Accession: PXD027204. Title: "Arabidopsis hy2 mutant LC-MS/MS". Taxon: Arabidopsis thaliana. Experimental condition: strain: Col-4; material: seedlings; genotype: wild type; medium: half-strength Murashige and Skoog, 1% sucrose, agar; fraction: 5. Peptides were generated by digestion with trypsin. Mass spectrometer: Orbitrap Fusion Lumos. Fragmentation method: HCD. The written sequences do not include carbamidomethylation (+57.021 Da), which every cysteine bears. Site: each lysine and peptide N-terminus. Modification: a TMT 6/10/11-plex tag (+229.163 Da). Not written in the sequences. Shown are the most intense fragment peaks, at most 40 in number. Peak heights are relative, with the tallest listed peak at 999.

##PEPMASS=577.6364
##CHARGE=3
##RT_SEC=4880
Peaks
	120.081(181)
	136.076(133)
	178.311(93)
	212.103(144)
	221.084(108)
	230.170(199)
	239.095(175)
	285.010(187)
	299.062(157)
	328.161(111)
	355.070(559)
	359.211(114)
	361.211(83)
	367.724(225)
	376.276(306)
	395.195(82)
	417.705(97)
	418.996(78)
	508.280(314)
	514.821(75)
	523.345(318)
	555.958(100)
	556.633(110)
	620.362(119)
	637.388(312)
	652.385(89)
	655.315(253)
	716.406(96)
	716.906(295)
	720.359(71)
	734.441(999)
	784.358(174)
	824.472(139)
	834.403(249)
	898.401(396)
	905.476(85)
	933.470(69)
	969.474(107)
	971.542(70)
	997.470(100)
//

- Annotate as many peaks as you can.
  376.28 -> y1 +K; 523.35 -> y2 +F; 637.39 -> y3 +N; 734.44 -> y4 +P; 367.72 -> y4²⁺; 361.21 -> b1 +M; 508.28 -> b2 +F; 655.32 -> b3 +M[+15.9949]; 784.36 -> b4 +E; 898.40 -> b5 +N; 997.47 -> b6 +V; 620.36 -> y3-NH3; 359.21 -> y4-NH3²⁺; 720.36 -> b4-CH4SO; 834.40 -> b5-CH4SO; 933.47 -> b6-CH4SO; 969.47 -> a6; 212.10 -> internal PN; 120.08 -> imm. F; 230.17 -> cleaved tag

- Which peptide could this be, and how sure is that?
  MFM[+15.9949]ENVPNFK
Match probability: 0.90

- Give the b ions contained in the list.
  b1, b2, b3, b4, b5 and b6.

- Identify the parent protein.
  Ferredoxin--NADP reductase, root isozyme 1, chloroplastic (RFNR1, Q9M0V6), residues 249 to 258; number of other genes with the same peptide: 2.

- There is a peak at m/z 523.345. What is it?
  m/z 523.345 is assigned as y2, that is, the last 2 residues (FK), charge 1+.

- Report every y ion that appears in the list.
  y1, y2, y3 and y4.